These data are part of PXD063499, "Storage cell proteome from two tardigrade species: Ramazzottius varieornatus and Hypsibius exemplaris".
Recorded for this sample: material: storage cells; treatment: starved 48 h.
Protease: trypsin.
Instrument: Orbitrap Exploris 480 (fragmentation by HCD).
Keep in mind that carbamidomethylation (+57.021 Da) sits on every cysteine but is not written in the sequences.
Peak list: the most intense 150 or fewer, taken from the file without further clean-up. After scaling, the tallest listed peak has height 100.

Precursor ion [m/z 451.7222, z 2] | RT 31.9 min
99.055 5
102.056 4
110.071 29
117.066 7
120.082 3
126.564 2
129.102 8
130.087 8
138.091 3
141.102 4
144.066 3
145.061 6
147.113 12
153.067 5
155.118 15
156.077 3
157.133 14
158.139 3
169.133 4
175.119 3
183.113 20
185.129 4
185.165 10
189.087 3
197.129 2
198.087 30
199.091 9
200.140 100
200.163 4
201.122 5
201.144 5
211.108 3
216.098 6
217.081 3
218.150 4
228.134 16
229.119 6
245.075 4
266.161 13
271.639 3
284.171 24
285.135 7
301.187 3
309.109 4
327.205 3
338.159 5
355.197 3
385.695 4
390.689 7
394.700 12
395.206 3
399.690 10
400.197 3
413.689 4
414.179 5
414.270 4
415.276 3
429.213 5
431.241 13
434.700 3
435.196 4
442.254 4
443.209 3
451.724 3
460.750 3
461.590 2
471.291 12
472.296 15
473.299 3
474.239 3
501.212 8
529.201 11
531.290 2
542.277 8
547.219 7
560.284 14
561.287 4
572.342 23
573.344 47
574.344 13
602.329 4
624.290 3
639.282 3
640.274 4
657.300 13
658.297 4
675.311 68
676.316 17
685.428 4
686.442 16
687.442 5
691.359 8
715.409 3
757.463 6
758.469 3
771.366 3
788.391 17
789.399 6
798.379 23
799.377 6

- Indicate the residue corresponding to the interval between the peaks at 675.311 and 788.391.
  A gap of 113.080 fits leucine or isoleucine (L/I), residue mass 113.084.

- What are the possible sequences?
  NLDEFHK 98%

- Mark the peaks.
  immonium E: 102.06
immonium H: 110.07
immonium F: 120.08
y1-H2O+: 129.10
y1-NH3+: 130.09
y1+: 147.11
a2+: 200.14
int(LD-CO): 201.12
a2+ 13C: 201.14
b2-NH3+: 211.11
int(DE-CO): 217.08
b2+: 228.13
int(LD): 229.12
int(DE): 245.08
y2-H2O+: 266.16
y4-H2O++: 271.64
y2+: 284.17
int(FH): 285.14
y5++: 338.16
y6-H2O++: 385.70
y6++: 394.70
int(EFH): 414.18
y3+: 431.24
precursor-NH3++: 443.21
precursor++: 451.72
int(DEFH): 529.20
y4-H2O+: 542.28
y4+: 560.28
y4+ 13C: 561.29
y5-H2O+: 657.30
y5+: 675.31
y5+ 13C: 676.32
y6-NH3+: 771.37
y6+: 788.39
y6+ 13C: 789.40
Likely also present: GSAITGPVAK [z=2] - b2+ 145.06, b3+ 216.10, y2+ 218.15, y4+ 414.27, y5+ 471.29, y6+ 572.34, y7+ 685.43